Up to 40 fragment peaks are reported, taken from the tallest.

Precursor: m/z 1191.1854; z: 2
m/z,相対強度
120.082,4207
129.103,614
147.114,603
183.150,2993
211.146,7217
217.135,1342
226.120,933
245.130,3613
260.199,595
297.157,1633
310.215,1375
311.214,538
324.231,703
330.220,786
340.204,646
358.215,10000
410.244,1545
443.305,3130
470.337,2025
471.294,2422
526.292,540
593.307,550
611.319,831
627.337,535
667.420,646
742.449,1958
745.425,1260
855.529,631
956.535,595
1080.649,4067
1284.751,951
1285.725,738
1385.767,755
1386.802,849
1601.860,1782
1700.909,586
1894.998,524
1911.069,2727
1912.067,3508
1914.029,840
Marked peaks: {"147.11": "y1", "260.20": "y2", "470.34": "y4", "742.45": "y7", "855.53": "y8", "1080.65": "y11", "1284.75": "y13", "1601.86": "y16", "1911.07": "y19", "211.15": "b2", "358.22": "b3", "471.29": "b4", "129.10": "y1-18", "667.42": "y6-18", "340.20": "b3-18", "1895.00": "b19-17", "183.15": "a2", "330.22": "a3", "443.31": "a4", "217.14": "internal PF-28", "226.12": "internal PGA", "245.13": "internal PF", "310.22": "internal PLV", "324.23": "internal IPL", "526.29": "internal PLVSE", "627.34": "internal PLVSET", "120.08": "immonium F", "1912.07": "y19 M+1"}
Peptide: LPFIPLVSETGFPGAIGNTPLLK
Assignment confidence: near certain, 99%
Theoretical neutral mass: 2380.3406 Da | Mass error: +6.6 ppm | Share of listed intensity explained: 85% | Backbone bonds with an ion: 11 of 22 | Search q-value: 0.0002 | Protein's organism: Candida albicans | Measured neutral mass: 2380.356 Da | Order not fixed by the main ion series: L1-P2, P5-V7, S8-T10, G11-F12, P13-A15, G17-T19, P20-L21

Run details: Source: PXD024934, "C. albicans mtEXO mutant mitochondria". organism=Candida albicans. Recorded for this sample: material: isolated mitochondria; extract: FASP trypsin digest. The digest was prepared with trypsin. These are HCD spectra acquired on LTQ Orbitrap Elite.